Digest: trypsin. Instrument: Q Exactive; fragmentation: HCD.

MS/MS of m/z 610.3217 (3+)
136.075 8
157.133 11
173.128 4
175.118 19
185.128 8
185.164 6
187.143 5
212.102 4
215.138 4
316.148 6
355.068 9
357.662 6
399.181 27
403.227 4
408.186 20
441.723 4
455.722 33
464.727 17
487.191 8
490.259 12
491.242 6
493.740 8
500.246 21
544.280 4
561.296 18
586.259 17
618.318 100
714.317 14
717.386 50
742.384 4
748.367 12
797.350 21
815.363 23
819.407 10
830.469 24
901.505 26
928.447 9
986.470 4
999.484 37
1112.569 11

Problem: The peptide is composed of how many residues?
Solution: Length: 17 residues.

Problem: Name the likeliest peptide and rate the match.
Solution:
1. HADYVQTLALVGASLDR, very strong, 99%

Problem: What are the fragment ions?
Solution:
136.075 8 immonium Y
157.133 11 int LA-28
173.128 4 n/a
175.118 19 y1
185.128 8 int LA
185.164 6 n/a
187.143 5 int TL-28
212.102 4 n/a
215.138 4 int TL
316.148 6 int SLD
355.068 9 n/a
357.662 6 b6^2
399.181 27 b7-18^2
403.227 4 y3
408.186 20 b7^2
441.723 4 n/a
455.722 33 b8-18^2
464.727 17 b8^2
487.191 8 b4
490.259 12 y4
491.242 6 b9-18^2
493.740 8 n/a
500.246 21 b9^2
544.280 4 n/a
561.296 18 y5
586.259 17 b5
618.318 100 y6
714.317 14 b6
717.386 50 y7
742.384 4 n/a
748.367 12 n/a
797.350 21 b7-18
815.363 23 b7
819.407 10 b16-17^2
830.469 24 y8
901.505 26 y9
928.447 9 b8
986.470 4 n/a
999.484 37 b9
1112.569 11 b10

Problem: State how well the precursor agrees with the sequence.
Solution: Theoretical m/z = 610.3232, thus error = -2.5 ppm.